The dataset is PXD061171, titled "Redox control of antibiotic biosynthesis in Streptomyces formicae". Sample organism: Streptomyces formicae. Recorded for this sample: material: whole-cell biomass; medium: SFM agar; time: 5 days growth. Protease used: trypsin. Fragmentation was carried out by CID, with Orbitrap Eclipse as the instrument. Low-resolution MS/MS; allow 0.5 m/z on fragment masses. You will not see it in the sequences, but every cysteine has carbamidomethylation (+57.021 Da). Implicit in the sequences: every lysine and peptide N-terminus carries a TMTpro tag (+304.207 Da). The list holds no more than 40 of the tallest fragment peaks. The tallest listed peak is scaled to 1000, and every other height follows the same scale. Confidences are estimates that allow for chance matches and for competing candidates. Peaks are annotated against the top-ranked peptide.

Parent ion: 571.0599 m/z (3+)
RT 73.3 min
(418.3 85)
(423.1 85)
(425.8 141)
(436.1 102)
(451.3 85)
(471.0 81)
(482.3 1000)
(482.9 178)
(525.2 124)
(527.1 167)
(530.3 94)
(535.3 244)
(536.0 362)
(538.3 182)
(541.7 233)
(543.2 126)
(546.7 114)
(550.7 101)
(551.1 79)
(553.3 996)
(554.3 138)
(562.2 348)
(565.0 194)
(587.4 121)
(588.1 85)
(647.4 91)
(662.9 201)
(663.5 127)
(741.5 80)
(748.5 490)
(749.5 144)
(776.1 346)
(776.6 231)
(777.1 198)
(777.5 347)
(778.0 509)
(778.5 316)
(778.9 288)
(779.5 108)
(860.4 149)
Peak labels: 451.3 [y1 +K] | 538.3 [y2 +S] | 748.5 [y4 +PI] | 647.4 [y6++ +KI] | 418.3 [b1 +I] | 425.8 [b2++ +K] | 482.3 [b3++ +I] | 587.4 [b5++ +PI] | 749.5 [y4 iso1]
Best candidate: IKIPISK [99%]
Chemical formula: C62[13C]21H146N12[15N]6O18 | Precursor error: -0.6 ppm | Share of listed intensity explained: 26% | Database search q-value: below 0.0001 | Precursor neutral mass: 1710.158 Da | Stretches of unproven order: P4-I5